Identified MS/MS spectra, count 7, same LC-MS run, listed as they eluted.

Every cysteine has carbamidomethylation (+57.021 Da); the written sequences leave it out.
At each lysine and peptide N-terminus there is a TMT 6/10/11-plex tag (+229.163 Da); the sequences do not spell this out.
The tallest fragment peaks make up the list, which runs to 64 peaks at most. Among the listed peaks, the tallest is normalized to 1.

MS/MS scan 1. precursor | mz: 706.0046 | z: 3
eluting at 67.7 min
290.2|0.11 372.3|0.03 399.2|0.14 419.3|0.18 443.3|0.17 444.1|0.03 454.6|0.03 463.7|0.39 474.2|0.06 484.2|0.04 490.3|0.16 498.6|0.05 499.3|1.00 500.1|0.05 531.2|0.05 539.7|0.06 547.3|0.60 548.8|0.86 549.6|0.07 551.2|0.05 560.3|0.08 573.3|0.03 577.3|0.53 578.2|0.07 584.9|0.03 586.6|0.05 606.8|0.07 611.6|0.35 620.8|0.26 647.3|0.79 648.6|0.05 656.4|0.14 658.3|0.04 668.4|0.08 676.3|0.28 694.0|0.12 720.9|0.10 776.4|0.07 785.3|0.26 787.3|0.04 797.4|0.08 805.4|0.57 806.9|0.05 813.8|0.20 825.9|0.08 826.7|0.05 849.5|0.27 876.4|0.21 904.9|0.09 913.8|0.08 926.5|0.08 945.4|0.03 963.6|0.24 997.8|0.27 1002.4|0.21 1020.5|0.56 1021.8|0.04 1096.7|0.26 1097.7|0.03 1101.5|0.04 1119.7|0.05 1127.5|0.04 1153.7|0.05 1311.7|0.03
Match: AAAPAGEEAVGSAEEGAEDR, probability 99%
Formula: C83[13C]4H139N24[15N]O36
Intensity explained: 70%
From protein: Uncharacterized protein (PAPYR_2668, A0ABQ8UU16)
Order not shown by the fragments: A1-A2, P4-G6, D19-R20
Matched peaks:
| m/z | ion |
|---|---|
| 290.2 | y2 |
| 372.3 | b2 |
| 399.2 | b7 2+ |
| 419.3 | y3 |
| 443.3 | b3 |
| 490.3 | y4 |
| 547.3 | y5 |
| 548.8 | b10 2+ |
| 560.3 | y11 2+ |
| 577.3 | b11 2+ |
| 620.8 | b12 2+ |
| 647.3 | b13-H2O 2+ |
| 656.4 | b13 2+ |
| 658.3 | y6-H2O |
| 668.4 | b6 |
| 676.3 | y6 |
| 720.9 | b14 2+ |
| 776.4 | b15-H2O 2+ |
| 785.3 | b15 2+ |
| 787.3 | y7-H2O |
| 797.4 | b7 |
| 805.4 | y7 |
| 813.8 | b16 2+ |
| 849.5 | b17 2+ |
| 876.4 | y8 |
| 926.5 | b8 |
| 945.4 | y9-H2O |
| 963.6 | y9 |
| 1002.4 | y10-H2O |
| 1020.5 | y10 |
| 1096.7 | b10 |
| 1097.7 | b10 isotope |
| 1119.7 | y11 |
| 1153.7 | b11 |
| 1311.7 | b13 |

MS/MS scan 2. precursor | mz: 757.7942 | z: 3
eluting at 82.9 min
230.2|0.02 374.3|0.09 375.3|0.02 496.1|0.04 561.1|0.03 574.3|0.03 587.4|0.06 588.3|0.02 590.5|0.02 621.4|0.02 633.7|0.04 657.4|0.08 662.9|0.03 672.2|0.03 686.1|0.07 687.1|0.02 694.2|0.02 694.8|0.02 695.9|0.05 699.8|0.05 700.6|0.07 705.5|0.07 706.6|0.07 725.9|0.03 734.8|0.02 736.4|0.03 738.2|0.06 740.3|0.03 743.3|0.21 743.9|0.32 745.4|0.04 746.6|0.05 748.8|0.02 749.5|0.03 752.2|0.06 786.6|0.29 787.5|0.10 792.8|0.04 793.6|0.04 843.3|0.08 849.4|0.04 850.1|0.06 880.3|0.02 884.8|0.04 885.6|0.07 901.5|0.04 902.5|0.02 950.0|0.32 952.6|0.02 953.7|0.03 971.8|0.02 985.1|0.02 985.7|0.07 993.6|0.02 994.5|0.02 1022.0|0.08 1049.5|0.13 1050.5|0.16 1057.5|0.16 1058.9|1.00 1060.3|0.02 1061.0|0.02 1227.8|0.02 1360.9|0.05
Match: KLPSKEDVIAEAQR, probability 99%
Formula: C92[13C]12H178N23[15N]3O29
Intensity explained: 34%
From protein: dihydropyrimidine dehydrogenase (NADP(+)) (PAPYR_2780, A0ABQ8UP25)
Order not shown by the fragments: K5-E6, V8-I9, A10-E11
Matched peaks:
| m/z | ion |
|---|---|
| 374.3 | y3 |
| 375.3 | y3 isotope |
| 574.3 | y5 |
| 587.4 | b1 |
| 588.3 | b1 isotope |
| 657.4 | b12 3+ |
| 700.6 | b2 |
| 738.2 | y11 2+ |
| 743.9 | b7 2+ |
| 786.6 | y7 or y12 2+ |
| 843.3 | y13 2+ |
| 884.8 | b4 |
| 901.5 | y8 |
| 902.5 | y8 isotope |
| 950.0 | b11 2+ |
| 1049.5 | b13 2+ |

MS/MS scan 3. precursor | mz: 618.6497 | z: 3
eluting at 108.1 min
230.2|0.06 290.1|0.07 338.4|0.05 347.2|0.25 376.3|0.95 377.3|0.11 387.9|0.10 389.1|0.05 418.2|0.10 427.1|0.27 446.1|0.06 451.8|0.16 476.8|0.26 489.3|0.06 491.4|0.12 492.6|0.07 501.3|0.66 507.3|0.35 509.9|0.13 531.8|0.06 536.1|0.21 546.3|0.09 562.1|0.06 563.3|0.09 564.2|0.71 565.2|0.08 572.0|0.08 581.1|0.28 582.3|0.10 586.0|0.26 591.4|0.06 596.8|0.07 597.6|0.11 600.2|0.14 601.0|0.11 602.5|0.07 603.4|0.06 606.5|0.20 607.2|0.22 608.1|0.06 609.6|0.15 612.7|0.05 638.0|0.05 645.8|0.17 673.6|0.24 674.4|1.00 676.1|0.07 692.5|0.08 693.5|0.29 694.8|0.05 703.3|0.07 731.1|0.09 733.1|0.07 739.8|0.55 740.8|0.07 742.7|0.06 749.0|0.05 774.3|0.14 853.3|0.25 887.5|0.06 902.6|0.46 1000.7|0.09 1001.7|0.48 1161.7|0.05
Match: YYFAQVCEGMK, probability 99%
Formula: C79[13C]8H130N16[15N]2O22S2
Intensity explained: 68%
From protein: MAP/microtubule affinity-regulating kinase 3 (PAPYR_3677, A0ABQ8UQG4)
Order not shown by the fragments: Y1-F3
Matched peaks:
| m/z | ion |
|---|---|
| 347.2 | y4 2+ |
| 376.3 | y1 |
| 377.3 | y1 isotope |
| 387.9 | b4 2+ |
| 418.2 | y5-H2O 2+ |
| 427.1 | y5 2+ |
| 451.8 | b5 2+ |
| 476.8 | y6 2+ |
| 489.3 | y2-H2O |
| 501.3 | b6 2+ |
| 507.3 | y2 |
| 531.8 | y7-H2O 2+ |
| 546.3 | y3-H2O |
| 564.2 | y3 |
| 565.2 | y3 isotope |
| 581.1 | b7 2+ |
| 645.8 | b8 2+ |
| 674.4 | b9 2+ |
| 693.5 | y4 |
| 703.3 | b3 |
| 739.8 | b10 2+ |
| 774.3 | b4 |
| 853.3 | y5 |
| 902.6 | b5 |
| 1001.7 | b6 |
| 1161.7 | b7 |

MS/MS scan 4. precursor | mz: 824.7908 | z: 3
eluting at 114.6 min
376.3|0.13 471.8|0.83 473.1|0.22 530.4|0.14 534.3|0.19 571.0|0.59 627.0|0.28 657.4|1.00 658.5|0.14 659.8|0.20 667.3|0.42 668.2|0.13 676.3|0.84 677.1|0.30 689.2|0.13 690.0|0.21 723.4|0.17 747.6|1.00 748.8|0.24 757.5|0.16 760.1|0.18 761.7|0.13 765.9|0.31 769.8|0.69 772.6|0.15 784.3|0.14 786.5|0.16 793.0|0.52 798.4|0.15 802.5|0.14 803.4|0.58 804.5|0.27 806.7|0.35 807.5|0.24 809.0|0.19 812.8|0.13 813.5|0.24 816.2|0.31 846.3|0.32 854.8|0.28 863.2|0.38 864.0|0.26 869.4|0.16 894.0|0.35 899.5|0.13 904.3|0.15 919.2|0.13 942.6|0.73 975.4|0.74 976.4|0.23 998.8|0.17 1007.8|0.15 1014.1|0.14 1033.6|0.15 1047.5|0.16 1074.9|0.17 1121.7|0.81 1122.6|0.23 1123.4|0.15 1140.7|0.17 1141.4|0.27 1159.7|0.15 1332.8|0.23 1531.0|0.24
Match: ALAYVPYNPNPTPPVDSAK, probability 90%
Formula: C109[13C]8H180N24[15N]2O32
Intensity explained: 38%
From protein: SET domain-containing protein (PAPYR_9219, A0ABQ8U8T4)
Order not shown by the fragments: A1-V5, P6-Y7, P9-N10, P11-T12, V15-D16, S17-A18
Matched peaks:
| m/z | ion |
|---|---|
| 376.3 | y1 |
| 471.8 | y7 2+ |
| 534.3 | y3 |
| 571.0 | y9 2+ |
| 667.3 | b10 2+ |
| 676.3 | y11 2+ |
| 747.6 | b5 |
| 765.9 | b12 2+ |
| 863.2 | b14 2+ |
| 942.6 | y7 |
| 1007.8 | b7 |
| 1121.7 | b8 |
| 1122.6 | b8 isotope |
| 1140.7 | y9 |
| 1332.8 | b10 |
| 1531.0 | b12 |

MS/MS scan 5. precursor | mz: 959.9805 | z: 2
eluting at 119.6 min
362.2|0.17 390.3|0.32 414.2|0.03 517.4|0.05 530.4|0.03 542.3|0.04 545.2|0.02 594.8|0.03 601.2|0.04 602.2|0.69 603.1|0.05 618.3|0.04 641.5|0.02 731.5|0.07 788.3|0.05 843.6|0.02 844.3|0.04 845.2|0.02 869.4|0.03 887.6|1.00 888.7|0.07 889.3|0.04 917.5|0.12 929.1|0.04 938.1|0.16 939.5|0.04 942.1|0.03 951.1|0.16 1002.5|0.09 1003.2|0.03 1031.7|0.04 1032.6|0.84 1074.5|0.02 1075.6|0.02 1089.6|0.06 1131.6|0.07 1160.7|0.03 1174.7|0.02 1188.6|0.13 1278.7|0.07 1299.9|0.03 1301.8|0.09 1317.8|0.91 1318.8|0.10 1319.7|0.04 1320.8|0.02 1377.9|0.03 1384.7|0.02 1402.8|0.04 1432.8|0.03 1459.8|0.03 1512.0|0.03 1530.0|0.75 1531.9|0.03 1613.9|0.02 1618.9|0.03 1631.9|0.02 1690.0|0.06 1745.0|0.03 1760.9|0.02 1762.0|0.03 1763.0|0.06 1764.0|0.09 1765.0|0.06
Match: CPDWEDGVLTGATLR, probability 99%
Formula: C80[13C]4H132N21[15N]O27S
Intensity explained: 82%
From protein: phosphoenolpyruvate carboxykinase (GTP) (PAPYR_1883, A0ABQ8UUK3)
Order not shown by the fragments: A12-T13
Matched peaks:
| m/z | ion |
|---|---|
| 362.2 | a1 |
| 390.3 | b1 |
| 517.4 | y5 |
| 602.2 | b3 |
| 603.1 | b3 isotope |
| 618.3 | y6 |
| 731.5 | y7 |
| 788.3 | b4 |
| 887.6 | y9 |
| 888.7 | y9 isotope |
| 917.5 | b5 |
| 951.1 | prec-H2O 2+ |
| 1002.5 | y10 |
| 1032.6 | b6 |
| 1089.6 | b7 |
| 1131.6 | y11 |
| 1160.7 | a8 |
| 1188.6 | b8 |
| 1301.8 | b9 |
| 1317.8 | y12 |
| 1318.8 | y12 isotope |
| 1384.7 | b10-H2O |
| 1402.8 | b10 |
| 1432.8 | y13 |
| 1459.8 | b11 |
| 1530.0 | y14 |
| 1613.9 | b13-H2O |
| 1631.9 | b13 |
| 1745.0 | b14 |

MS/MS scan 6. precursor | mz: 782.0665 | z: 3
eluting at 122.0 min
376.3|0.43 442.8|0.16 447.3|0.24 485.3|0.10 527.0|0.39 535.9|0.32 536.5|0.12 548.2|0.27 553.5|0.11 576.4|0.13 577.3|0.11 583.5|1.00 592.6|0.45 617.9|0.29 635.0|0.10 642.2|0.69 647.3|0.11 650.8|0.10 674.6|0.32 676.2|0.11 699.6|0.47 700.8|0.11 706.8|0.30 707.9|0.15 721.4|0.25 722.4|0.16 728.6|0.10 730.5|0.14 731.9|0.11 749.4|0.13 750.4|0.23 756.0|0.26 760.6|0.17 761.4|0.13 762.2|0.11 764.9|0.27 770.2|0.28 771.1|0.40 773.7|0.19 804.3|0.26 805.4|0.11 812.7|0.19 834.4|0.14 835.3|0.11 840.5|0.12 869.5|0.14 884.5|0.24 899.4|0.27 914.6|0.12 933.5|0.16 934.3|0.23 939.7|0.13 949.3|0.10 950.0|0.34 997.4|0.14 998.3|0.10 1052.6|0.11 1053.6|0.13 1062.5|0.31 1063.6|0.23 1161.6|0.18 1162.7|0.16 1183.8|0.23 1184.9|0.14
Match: IQQQIETIVEEQQDEER, probability 90%
Formula: C95[13C]4H163N26[15N]O38
Intensity explained: 39%
From protein: Template-activating factor I (PAPYR_10315, A0ABQ8U934)
Order not shown by the fragments: I1-I5, E6-I8, D14-R17
Matched peaks:
| m/z | ion |
|---|---|
| 548.2 | y4 |
| 583.5 | b8-H2O 2+ |
| 592.6 | b8 2+ |
| 642.2 | b9 2+ |
| 676.2 | y5 |
| 706.8 | b10 2+ |
| 771.1 | b11 2+ |
| 804.3 | y6 |
| 805.4 | y6 isotope |
| 840.5 | b5 |
| 933.5 | y7 |
| 1052.6 | b7-H2O |
| 1053.6 | b7-NH3 |
| 1062.5 | y8 |
| 1063.6 | y8 isotope |
| 1161.6 | y9 |
| 1162.7 | y9 isotope |
| 1183.8 | b8 |
| 1184.9 | b8 isotope |

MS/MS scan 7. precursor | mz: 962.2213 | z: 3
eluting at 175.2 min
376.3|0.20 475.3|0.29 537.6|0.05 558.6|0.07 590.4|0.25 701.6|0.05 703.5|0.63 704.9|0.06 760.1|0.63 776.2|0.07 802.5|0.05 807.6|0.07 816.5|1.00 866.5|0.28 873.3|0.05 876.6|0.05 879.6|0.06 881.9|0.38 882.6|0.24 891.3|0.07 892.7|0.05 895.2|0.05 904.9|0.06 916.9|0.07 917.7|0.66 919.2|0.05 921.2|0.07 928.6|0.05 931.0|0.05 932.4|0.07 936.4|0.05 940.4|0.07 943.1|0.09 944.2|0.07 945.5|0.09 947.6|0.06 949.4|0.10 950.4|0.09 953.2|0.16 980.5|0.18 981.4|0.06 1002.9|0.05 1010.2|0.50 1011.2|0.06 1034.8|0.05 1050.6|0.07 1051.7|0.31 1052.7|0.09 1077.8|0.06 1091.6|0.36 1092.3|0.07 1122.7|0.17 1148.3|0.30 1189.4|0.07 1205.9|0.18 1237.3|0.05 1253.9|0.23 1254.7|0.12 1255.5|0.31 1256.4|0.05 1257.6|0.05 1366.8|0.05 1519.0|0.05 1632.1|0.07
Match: VDKETLFNLIMAANYLDVK, probability 99%
Formula: C124[13C]12H221N26[15N]3O36S
Intensity explained: 75%
From protein: WSKP1 protein (PAPYR_6007, A0ABQ8UGE2)
Order not shown by the fragments: V1-L9
Matched peaks:
| m/z | ion |
|---|---|
| 376.3 | y1 |
| 475.3 | y2 |
| 590.4 | y3 |
| 703.5 | y4 |
| 760.1 | b9 2+ |
| 807.6 | b10-H2O 2+ |
| 816.5 | b10 2+ |
| 866.5 | y5 |
| 881.9 | b11 2+ |
| 917.7 | b12 2+ |
| 953.2 | b13 2+ |
| 980.5 | y6 |
| 981.4 | y6 isotope |
| 1010.2 | b14 2+ |
| 1051.7 | y7 |
| 1052.7 | y7 isotope |
| 1091.6 | b15 2+ |
| 1122.7 | y8 |
| 1148.3 | b16 2+ |
| 1205.9 | b17 2+ |
| 1253.9 | y9 |
| 1254.7 | y9 isotope |
| 1255.5 | b18 2+ |
| 1366.8 | y10 |
| 1519.0 | b9 |
| 1632.1 | b10 |

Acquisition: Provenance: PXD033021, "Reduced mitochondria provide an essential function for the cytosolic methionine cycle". The sample comes from Paratrimastix pyriformis. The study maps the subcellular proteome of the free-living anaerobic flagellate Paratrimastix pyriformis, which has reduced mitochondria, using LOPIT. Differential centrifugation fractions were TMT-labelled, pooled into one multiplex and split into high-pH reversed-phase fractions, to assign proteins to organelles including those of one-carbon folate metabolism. Sample conditions: material: cells; tmt channels: differential centrifugation subcellular fractions (LOPIT). Enzyme: trypsin. Spectra were acquired by CID fragmentation; the instrument was Orbitrap Fusion. Fragment tolerance: 0.5 m/z.